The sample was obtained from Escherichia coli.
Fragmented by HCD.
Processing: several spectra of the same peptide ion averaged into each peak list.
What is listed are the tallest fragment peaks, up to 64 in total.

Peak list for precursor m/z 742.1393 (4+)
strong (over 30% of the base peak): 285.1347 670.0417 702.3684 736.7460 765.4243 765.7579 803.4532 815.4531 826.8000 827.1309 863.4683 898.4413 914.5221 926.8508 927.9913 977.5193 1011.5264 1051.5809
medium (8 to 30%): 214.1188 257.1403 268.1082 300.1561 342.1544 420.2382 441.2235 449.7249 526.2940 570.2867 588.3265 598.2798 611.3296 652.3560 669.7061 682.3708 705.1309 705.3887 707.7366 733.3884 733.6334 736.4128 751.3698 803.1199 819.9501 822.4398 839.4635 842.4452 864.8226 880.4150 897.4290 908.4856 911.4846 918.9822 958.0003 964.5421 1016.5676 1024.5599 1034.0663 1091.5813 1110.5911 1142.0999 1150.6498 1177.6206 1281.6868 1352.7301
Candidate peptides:
1. FHGVGLATDIVESSAKAMVHVLN(deam)NIWR, leaning, 80%
2. FHGVGLATDIVESSAKAMVHVLNN(deam)IWR, doubtful, 10%
The site of the modification is ambiguous.
Protein match: 2-isopropylmalate synthase (leuA, P09151)
Assignments under the best match: [(214.1188, "internal-GVG"), (257.1403, "a2"), (285.1347, "b2"), (342.1544, "b3"), (441.2235, "b4"), (449.7249, "b9++"), (588.3265, "y4"), (611.3296, "b6"), (682.3708, "b7"), (842.4452, "b17++"), (898.4413, "b9"), (1011.5264, "b10"), (1110.5911, "b11")]